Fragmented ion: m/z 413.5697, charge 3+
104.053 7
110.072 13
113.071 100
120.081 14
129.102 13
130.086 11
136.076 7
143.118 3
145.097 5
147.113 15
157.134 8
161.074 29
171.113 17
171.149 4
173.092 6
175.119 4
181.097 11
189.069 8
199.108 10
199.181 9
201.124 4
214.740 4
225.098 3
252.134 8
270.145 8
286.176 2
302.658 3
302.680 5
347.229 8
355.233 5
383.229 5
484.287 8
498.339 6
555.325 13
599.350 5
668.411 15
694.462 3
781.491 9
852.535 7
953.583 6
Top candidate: GMPTAIIAHTVK - secure
Elemental formula: C55H95N15O15S
Precursor error: +1.6 ppm
Interpreted peaks: imm(M) = 104.053, imm(H) = 110.072, y(1)-18 = 129.102, y(1)-17 = 130.086, y(1) = 147.113, a(2) = 161.074, b(2) = 189.069, int(PTA-18) = 252.134, int(PTA) = 270.145, int(TAI) = 286.176, y(3) = 347.229, int(PTAI) = 383.229, y(4) = 484.287, y(5) = 555.325, y(6) = 668.411, y(7) = 781.491, y(8) = 852.535, y(9) = 953.583

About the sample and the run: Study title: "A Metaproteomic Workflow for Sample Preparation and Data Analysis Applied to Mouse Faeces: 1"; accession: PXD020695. Conditions of this sample: organism: mouse gut metagenome; material: faeces. Digestion enzyme: trypsin. Instrument: Q Exactive HF (fragmentation by HCD).